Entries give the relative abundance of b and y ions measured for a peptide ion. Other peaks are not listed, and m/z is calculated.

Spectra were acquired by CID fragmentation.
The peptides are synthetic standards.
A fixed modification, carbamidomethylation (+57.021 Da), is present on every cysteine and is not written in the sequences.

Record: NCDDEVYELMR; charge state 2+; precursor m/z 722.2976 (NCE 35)
mz[275.081] = 14 <b2>
mz[306.159] = 17 <y2>
mz[356.178] = 1 <y5^2+>
mz[390.108] = 3 <b3>
mz[419.243] = 23 <y3>
mz[470.234] = 1 <y7^2+>
mz[505.135] = 10 <b4>
mz[548.286] = 32 <y4>
mz[585.261] = 1 <y9^2+>
mz[634.177] = 12 <b5>
mz[665.276] = 21 <y10^2+>
mz[711.349] = 100 <y5>
mz[733.246] = 11 <b6>
mz[810.418] = 28 <y6>
mz[896.309] = 8 <b7>
mz[939.460] = 15 <y7>
mz[1025.352] = 7 <b8>
mz[1054.487] = 19 <y8>
mz[1138.436] = 9 <b9>
mz[1169.514] = 57 <y9>
mz[1269.476] = 6 <b10>
mz[1329.545] = 1 <y10>

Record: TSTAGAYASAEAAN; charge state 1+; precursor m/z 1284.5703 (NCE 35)
mz[633.284] = 5 <y7>
mz[723.331] = 15 <b8>
mz[796.347] = 20 <y8>
mz[810.363] = 14 <b9>
mz[867.384] = 8 <y9>
mz[1010.443] = 40 <b11>
mz[1081.480] = 63 <b12>
mz[1096.491] = 5 <y12>
mz[1152.517] = 100 <b13>

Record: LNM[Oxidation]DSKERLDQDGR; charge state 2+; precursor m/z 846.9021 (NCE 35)
mz[347.167] = 2 <y3>
mz[430.223] = 3 <y7^2+>
mz[475.226] = 70 <y4>
mz[490.197] = 5 <b4>
mz[494.744] = 1 <y8^2+>
mz[558.791] = 1 <y9^2+>
mz[590.253] = 6 <y5>
mz[602.307] = 100 <y10^2+>
mz[609.793] = 2 <b10^2+>
mz[659.821] = 4 <y11^2+>
mz[703.337] = 11 <y6>
mz[733.339] = 7 <y12^2+>
mz[759.846] = 2 <b13^2+>
mz[834.366] = 7 <b7>
mz[859.438] = 4 <y7>
mz[988.481] = 5 <y8>
mz[990.467] = 3 <b8>
mz[1203.608] = 5 <y10>
mz[1218.578] = 72 <b10>
mz[1461.664] = 68 <b12>

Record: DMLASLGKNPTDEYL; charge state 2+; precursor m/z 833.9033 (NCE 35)
mz[247.075] = 1 <b2>
mz[295.165] = 4 <y2>
mz[360.159] = 3 <b3>
mz[424.208] = 2 <y3>
mz[431.196] = 2 <b4>
mz[490.240] = 2 <y8^2+>
mz[514.266] = 1 <b10^2+>
mz[518.228] = 3 <b5>
mz[539.235] = 2 <y4>
mz[575.293] = 3 <y10^2+>
mz[622.303] = 5 <b12^2+>
mz[631.312] = 9 <b6>
mz[640.282] = 4 <y5>
mz[654.328] = 5 <y12^2+>
mz[686.824] = 18 <b13^2+>
mz[688.333] = 9 <b7>
mz[710.870] = 11 <y13^2+>
mz[737.335] = 25 <y6>
mz[768.356] = 100 <b14^2+>
mz[776.390] = 39 <y14^2+>
mz[816.428] = 59 <b8>
mz[851.378] = 10 <y7>
mz[930.471] = 22 <b9>
mz[979.473] = 6 <y8>
mz[1027.524] = 3 <b10>
mz[1036.495] = 22 <y9>
mz[1128.572] = 7 <b11>
mz[1149.579] = 5 <y10>
mz[1236.611] = 5 <y11>
mz[1243.599] = 6 <b12>
mz[1307.648] = 2 <y12>
mz[1372.641] = 11 <b13>
mz[1420.732] = 1 <y13>
mz[1535.705] = 1 <b14>
mz[1551.772] = 1 <y14>

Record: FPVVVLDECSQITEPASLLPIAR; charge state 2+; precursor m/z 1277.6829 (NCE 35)
mz[443.265] = 2 <b4>
mz[456.293] = 13 <y4>
mz[542.334] = 3 <b5>
mz[569.377] = 7 <y5>
mz[584.340] = 1 <y11^2+>
mz[655.418] = 3 <b6>
mz[682.461] = 3 <y6>
mz[748.428] = 1 <y14^2+>
mz[769.493] = 7 <y7>
mz[770.445] = 7 <b7>
mz[828.443] = 1 <y15^2+>
mz[840.530] = 2 <y8>
mz[892.964] = 2 <y16^2+>
mz[899.487] = 2 <b8>
mz[937.583] = 100 <y9>
mz[950.478] = 1 <y17^2+>
mz[1007.020] = 1 <y18^2+>
mz[1056.554] = 1 <y19^2+>
mz[1059.518] = 4 <b9>
mz[1066.625] = 16 <y10>
mz[1146.550] = 6 <b10>
mz[1167.673] = 40 <y11>
mz[1204.149] = 1 <y22^2+>
mz[1280.757] = 1 <y12>
mz[1387.693] = 17 <b12>
mz[1408.816] = 5 <y13>
mz[1488.740] = 5 <b13>
mz[1495.848] = 9 <y14>
mz[1617.783] = 27 <b14>
mz[1655.879] = 7 <y15>
mz[1714.836] = 1 <b15>
mz[1784.921] = 5 <y16>
mz[1785.873] = 5 <b16>
mz[1872.905] = 1 <b17>
mz[1899.948] = 8 <y17>
mz[1985.989] = 4 <b18>

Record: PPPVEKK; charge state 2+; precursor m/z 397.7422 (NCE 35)
mz[147.113] = 29 <y1>
mz[195.113] = 18 <b2>
mz[252.163] = 10 <y4^2+>
mz[275.208] = 59 <y2>
mz[300.689] = 35 <y5^2+>
mz[349.216] = 100 <y6^2+>
mz[391.234] = 35 <b4>
mz[404.250] = 4 <y3>
mz[503.319] = 12 <y4>
mz[520.277] = 100 <b5>
mz[600.372] = 57 <y5>
mz[648.372] = 67 <b6>
mz[697.424] = 33 <y6>

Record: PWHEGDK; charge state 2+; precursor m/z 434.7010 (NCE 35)
mz[147.113] = 13 <y1>
mz[262.140] = 8 <y2>
mz[284.139] = 39 <b2>
mz[293.135] = 10 <y5^2+>
mz[319.161] = 27 <y3>
mz[386.175] = 30 <y6^2+>
mz[448.204] = 16 <y4>
mz[550.241] = 15 <b4>
mz[585.263] = 100 <y5>
mz[607.262] = 9 <b5>
mz[722.289] = 51 <b6>
mz[771.342] = 26 <y6>

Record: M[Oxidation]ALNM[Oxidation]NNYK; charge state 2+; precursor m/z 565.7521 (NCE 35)
mz[219.080] = 28 <b2>
mz[269.635] = 1 <y4^2+>
mz[310.176] = 16 <y2>
mz[332.164] = 33 <b3>
mz[400.174] = 4 <y6^2+>
mz[424.219] = 10 <y3>
mz[446.207] = 9 <b4>
mz[456.716] = 14 <y7^2+>
mz[492.234] = 4 <y8^2+>
mz[538.262] = 25 <y4>
mz[593.242] = 5 <b5>
mz[685.297] = 22 <y5>
mz[707.285] = 4 <b6>
mz[799.340] = 100 <y6>
mz[821.328] = 11 <b7>
mz[912.424] = 52 <y7>
mz[983.461] = 8 <y8>
mz[984.391] = 17 <b8>

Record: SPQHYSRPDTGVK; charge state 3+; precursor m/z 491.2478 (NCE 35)
mz[147.113] = 3 <y1>
mz[185.092] = 5 <b2>
mz[246.181] = 1 <y2>
mz[260.142] = 1 <y5^2+>
mz[303.203] = 1 <y3>
mz[307.140] = 1 <b5^2+>
mz[308.669] = 1 <y6^2+>
mz[313.151] = 3 <b3>
mz[350.656] = 1 <b6^2+>
mz[386.719] = 4 <y7^2+>
mz[404.250] = 47 <y4>
mz[428.707] = 19 <b7^2+>
mz[430.235] = 31 <y8^2+>
mz[450.210] = 9 <b4>
mz[477.233] = 2 <b8^2+>
mz[511.767] = 25 <y9^2+>
mz[519.277] = 1 <y5>
mz[534.747] = 49 <b9^2+>
mz[580.296] = 100 <y10^2+>
mz[585.270] = 3 <b10^2+>
mz[613.781] = 22 <b11^2+>
mz[616.330] = 9 <y6>
mz[644.326] = 31 <y11^2+>
mz[663.315] = 60 <b12^2+>
mz[692.852] = 7 <y12^2+>
mz[700.305] = 3 <b6>
mz[772.431] = 1 <y7>
mz[856.406] = 1 <b7>
mz[859.463] = 1 <y8>
mz[953.459] = 1 <b8>
mz[1022.527] = 1 <y9>
mz[1159.585] = 1 <y10>
mz[1226.555] = 1 <b11>

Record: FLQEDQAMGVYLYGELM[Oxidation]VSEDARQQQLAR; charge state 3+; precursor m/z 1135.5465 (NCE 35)
mz[372.212] = 1 <y6^2+>
mz[389.218] = 6 <b3>
mz[450.262] = 1 <y7^2+>
mz[485.781] = 12 <y8^2+>
mz[487.299] = 6 <y4>
mz[518.261] = 13 <b4>
mz[543.294] = 3 <y9^2+>
mz[607.815] = 7 <y10^2+>
mz[615.357] = 6 <y5>
mz[633.288] = 20 <b5>
mz[651.331] = 13 <y11^2+>
mz[700.866] = 16 <y12^2+>
mz[743.416] = 7 <y6>
mz[761.346] = 23 <b6>
mz[774.383] = 6 <y13^2+>
mz[832.384] = 40 <b7>
mz[899.517] = 14 <y7>
mz[923.957] = 100 <y16^2+>
mz[963.424] = 49 <b8>
mz[970.554] = 31 <y8>
mz[1005.489] = 91 <y17^2+>
mz[1020.445] = 31 <b9>
mz[1062.031] = 53 <y18^2+>
mz[1085.581] = 18 <y9>
mz[1119.514] = 48 <b10>
mz[1193.097] = 55 <y20^2+>
mz[1214.624] = 21 <y10>
mz[1282.577] = 11 <b11>
mz[1301.656] = 7 <y11>
mz[1331.612] = 8 <b23^2+>
mz[1395.641] = 14 <b24^2+>
mz[1395.661] = 14 <b12>
mz[1400.724] = 6 <y12>
mz[1459.670] = 2 <b25^2+>
mz[1547.760] = 4 <y13>
mz[1558.725] = 21 <b13>
mz[1572.740] = 33 <y27^2+>
mz[1580.242] = 3 <b27^2+>
mz[1615.746] = 10 <b14>
mz[1615.760] = 10 <b28^2+>
mz[1744.789] = 2 <b15>
mz[1789.886] = 1 <y15>
mz[1857.873] = 2 <b16>

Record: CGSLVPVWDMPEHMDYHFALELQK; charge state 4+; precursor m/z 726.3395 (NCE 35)
mz[218.059] = 1 <b2>
mz[259.153] = 1 <y4^2+>
mz[275.171] = 1 <y2>
mz[305.091] = 5 <b3>
mz[329.187] = 1 <y8^3+>
mz[351.213] = 2 <y6^2+>
mz[388.255] = 2 <y3>
mz[418.175] = 4 <b4>
mz[424.747] = 1 <y7^2+>
mz[465.564] = 2 <y11^3+>
mz[493.277] = 2 <y8^2+>
mz[511.250] = 1 <y12^3+>
mz[517.244] = 12 <b5>
mz[517.298] = 12 <y4>
mz[554.264] = 3 <y13^3+>
mz[574.809] = 49 <y9^2+>
mz[586.615] = 8 <y14^3+>
mz[614.297] = 3 <b6>
mz[630.296] = 20 <y15^3+>
mz[630.382] = 20 <y5>
mz[632.322] = 4 <y10^2+>
mz[668.638] = 8 <y16^3+>
mz[685.623] = 6 <b17^3+>
mz[697.842] = 5 <y11^2+>
mz[701.419] = 11 <y6>
mz[713.365] = 10 <b7>
mz[730.664] = 4 <y17^3+>
mz[734.646] = 1 <b18^3+>
mz[754.837] = 1 <b13^2+>
mz[758.325] = 3 <b19^3+>
mz[766.372] = 4 <y12^2+>
mz[796.020] = 100 <b20^3+>
mz[796.038] = 100 <y19^3+>
mz[820.357] = 2 <b14^2+>
mz[829.061] = 34 <y20^3+>
mz[839.034] = 4 <b21^3+>
mz[848.488] = 12 <y7>
mz[866.755] = 2 <y21^3+>
mz[876.729] = 3 <b22^3+>
mz[877.870] = 8 <b15^2+>
mz[879.419] = 32 <y14^2+>
mz[895.766] = 9 <y22^3+>
mz[899.444] = 2 <b8>
mz[914.773] = 3 <y23^3+>
mz[919.415] = 4 <b23^3+>
mz[944.940] = 5 <y15^2+>
mz[985.547] = 1 <y8>
mz[1002.453] = 11 <y16^2+>
mz[1014.471] = 4 <b9>
mz[1027.932] = 2 <b17^2+>
mz[1095.493] = 16 <y17^2+>
mz[1136.984] = 1 <b19^2+>
mz[1145.027] = 3 <y18^2+>
mz[1145.512] = 3 <b10>
mz[1148.610] = 1 <y9>
mz[1193.526] = 12 <b20^2+>
mz[1193.553] = 12 <y19^2+>
mz[1242.565] = 1 <b11>
mz[1263.637] = 1 <y10>
mz[1371.607] = 1 <b12>
mz[1371.656] = 1 <y23^2+>
mz[1378.619] = 1 <b23^2+>
mz[1394.677] = 1 <y11>
mz[1531.736] = 1 <y12>
mz[1757.832] = 1 <y14>